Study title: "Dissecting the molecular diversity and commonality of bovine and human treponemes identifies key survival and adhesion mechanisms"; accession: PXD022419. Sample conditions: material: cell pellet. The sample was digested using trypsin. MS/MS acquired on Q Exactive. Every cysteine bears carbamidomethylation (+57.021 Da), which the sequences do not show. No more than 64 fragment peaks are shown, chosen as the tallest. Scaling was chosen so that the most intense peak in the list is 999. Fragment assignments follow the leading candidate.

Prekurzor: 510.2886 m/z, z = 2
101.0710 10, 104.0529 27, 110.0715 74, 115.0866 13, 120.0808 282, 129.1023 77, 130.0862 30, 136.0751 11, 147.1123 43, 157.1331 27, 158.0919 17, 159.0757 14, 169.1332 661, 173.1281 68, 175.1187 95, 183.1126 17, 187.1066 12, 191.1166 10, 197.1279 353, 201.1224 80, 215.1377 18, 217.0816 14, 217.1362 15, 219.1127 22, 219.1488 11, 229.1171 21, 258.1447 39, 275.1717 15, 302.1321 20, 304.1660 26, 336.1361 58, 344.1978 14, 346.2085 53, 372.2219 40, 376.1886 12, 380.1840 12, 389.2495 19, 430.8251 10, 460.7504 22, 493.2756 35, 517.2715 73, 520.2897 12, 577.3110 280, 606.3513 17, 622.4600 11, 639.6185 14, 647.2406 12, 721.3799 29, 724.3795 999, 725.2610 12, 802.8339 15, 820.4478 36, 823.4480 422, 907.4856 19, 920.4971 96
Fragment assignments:
- 175.12: y1+ +R
- 389.25: y3+ +IT
- 520.29: y4+ +M
- 577.31: y5+ +G
- 724.38: y6+ +F
- 823.45: y7+ +V
- 920.50: y8+ +P
- 460.75: y8++
- 197.13: b2+ +VP
- 158.09: y1-NH3+
- 372.22: y3-NH3+
- 169.13: a2+
- 215.14: internal IT
- 304.17: internal VFG
- 336.14: internal FGM
- 344.20: internal PVF
- 104.05: immonium M
- 120.08: immonium F
Likeliest peptide: VPVFGMITR
Assignment confidence: 0.99
Modifications: none; Molecular formula: C47H78N12O11S; Intensity explained: 77%; Backbone bonds with an ion: 7 of 8; Protein: Glycogen synthase (glgA, A0AA87TE03); Stretches of unproven order: I7-T8